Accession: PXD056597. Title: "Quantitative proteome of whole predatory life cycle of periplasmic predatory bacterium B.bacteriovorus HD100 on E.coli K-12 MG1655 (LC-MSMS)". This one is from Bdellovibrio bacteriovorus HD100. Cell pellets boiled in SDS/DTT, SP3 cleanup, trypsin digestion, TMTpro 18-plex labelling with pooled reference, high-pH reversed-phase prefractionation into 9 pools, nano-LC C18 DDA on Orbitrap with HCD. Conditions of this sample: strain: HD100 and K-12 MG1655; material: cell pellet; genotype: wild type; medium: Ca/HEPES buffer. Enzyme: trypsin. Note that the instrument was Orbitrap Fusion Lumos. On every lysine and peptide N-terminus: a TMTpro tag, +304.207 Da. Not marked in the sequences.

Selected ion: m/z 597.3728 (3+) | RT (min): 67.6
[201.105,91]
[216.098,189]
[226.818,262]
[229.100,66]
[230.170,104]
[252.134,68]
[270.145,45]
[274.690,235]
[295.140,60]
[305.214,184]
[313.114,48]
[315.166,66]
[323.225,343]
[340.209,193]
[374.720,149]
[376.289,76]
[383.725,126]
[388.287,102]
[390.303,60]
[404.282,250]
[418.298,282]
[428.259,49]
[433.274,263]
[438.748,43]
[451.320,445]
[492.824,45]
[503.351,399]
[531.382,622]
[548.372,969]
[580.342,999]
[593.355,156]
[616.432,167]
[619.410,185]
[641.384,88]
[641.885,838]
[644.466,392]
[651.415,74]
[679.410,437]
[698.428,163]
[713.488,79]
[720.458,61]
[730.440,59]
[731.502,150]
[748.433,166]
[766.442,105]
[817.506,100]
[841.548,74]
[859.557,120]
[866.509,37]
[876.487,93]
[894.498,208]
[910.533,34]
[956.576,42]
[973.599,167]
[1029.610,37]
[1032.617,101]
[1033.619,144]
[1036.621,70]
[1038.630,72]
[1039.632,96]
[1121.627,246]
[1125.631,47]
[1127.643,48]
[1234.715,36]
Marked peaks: 451.320 -> y1, 548.372 -> y2, 274.690 -> y2 2+, 619.410 -> y3, 720.458 -> y4, 817.506 -> y5, 418.298 -> b1, 531.382 -> b2, 644.466 -> b3, 731.502 -> b4, 859.557 -> b5, 973.599 -> b6, 713.488 -> b4-H2O, 841.548 -> b5-H2O, 956.576 -> b6-NH3, 390.303 -> a1, 252.134 -> int PTA-H2O, 270.145 -> int PTA, 305.214 -> whole tag
Leading candidate: LLISQNPTAPK
Posterior probability: 0.99
Mods: only the fixed ones
Formula: C69[13C]14H142N16[15N]4O22
Backbone bonds with an ion: 10 of 10
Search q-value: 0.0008
Neutral mass: 1789.097 Da
Residues the ladder does not order: none